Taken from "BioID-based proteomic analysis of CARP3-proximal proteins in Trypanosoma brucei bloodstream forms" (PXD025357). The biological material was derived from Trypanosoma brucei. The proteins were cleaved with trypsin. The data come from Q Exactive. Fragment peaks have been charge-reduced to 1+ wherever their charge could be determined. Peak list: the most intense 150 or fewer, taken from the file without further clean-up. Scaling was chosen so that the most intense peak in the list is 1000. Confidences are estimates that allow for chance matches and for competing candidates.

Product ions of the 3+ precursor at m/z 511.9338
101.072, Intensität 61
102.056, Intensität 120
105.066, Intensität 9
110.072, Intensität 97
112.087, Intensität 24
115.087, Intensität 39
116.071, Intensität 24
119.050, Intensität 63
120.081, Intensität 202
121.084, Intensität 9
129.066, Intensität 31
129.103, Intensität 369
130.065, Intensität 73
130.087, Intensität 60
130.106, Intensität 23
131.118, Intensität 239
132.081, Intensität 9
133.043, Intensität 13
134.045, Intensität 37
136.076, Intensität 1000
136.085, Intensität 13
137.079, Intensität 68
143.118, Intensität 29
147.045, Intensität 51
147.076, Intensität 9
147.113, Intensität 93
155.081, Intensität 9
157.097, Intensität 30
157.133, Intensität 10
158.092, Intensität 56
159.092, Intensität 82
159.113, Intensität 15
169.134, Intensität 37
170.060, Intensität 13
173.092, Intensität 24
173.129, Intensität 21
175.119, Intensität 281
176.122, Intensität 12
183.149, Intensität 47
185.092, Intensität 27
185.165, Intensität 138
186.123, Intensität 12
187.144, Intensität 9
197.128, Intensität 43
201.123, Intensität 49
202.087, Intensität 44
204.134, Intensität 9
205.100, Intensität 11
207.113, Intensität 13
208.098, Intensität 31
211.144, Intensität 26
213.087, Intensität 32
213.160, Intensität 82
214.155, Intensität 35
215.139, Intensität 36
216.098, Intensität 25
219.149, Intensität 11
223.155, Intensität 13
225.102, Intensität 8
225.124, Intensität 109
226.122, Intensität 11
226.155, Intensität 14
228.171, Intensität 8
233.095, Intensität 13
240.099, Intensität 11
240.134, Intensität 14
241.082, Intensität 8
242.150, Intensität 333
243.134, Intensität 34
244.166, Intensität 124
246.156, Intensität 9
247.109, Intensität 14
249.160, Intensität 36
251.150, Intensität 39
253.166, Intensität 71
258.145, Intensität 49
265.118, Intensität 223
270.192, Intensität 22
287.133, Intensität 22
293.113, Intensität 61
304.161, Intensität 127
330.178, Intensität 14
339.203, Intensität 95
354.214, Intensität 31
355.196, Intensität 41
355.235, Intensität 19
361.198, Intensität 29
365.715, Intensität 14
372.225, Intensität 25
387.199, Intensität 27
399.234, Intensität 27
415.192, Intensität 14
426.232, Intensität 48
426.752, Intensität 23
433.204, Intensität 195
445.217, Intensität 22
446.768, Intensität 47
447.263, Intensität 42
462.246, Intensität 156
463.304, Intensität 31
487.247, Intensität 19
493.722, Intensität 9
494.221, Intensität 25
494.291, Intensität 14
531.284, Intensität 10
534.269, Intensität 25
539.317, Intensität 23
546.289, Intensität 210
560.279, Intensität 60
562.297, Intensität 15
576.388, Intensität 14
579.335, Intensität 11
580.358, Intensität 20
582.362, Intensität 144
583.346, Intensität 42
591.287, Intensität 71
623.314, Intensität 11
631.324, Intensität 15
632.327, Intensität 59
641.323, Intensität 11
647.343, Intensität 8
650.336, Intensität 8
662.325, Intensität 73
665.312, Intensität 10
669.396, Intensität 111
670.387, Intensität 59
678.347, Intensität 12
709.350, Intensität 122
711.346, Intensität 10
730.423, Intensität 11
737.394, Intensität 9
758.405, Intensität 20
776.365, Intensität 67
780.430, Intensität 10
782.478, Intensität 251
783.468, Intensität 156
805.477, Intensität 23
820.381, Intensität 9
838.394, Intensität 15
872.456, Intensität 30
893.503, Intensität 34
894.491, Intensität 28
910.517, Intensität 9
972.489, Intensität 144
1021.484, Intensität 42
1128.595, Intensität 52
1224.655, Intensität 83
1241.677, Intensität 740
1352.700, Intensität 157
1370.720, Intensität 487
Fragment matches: E immonium 102.056 | R-NH3 immonium 112.087 | Y immonium 136.076 | Y immonium iso1 137.079 | y1-NH3 158.092 | W immonium 159.092 | int(PV-CO) 169.134 | y1 175.119 | y1 iso1 176.122 | int(PV) 197.128 | int(EL-CO) 215.139 | int(EL-H2O) 225.124 | int(EL) 243.134 | a2 265.118 | int(LR) 270.192 | b2 293.113 | b5²⁺ 330.178 | y2 361.198 | int(ELR) 399.234 | y3-NH3 445.217 | y3 462.246 | b4 562.297 | y4 591.287 | y5 662.325 | y6 776.365 | b7 872.456 | y8 972.489 | y9 1128.595 | y10-NH3 1224.655 | y10 1241.677 | y11-H2O 1352.700 | y11 1370.720
Possible sequences:
1. YELRPVNAETWR [firm, 99%]
Molecular formula: C69H104N20O20; Monoisotopic mass: 1532.7736 Da; Precursor error: +3.9 ppm; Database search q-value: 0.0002; Protein: Dynein heavy chain, putative (Tb03.27F10.490, Q57WX6); Location: 188-199; Precursor neutral mass: 1532.780 Da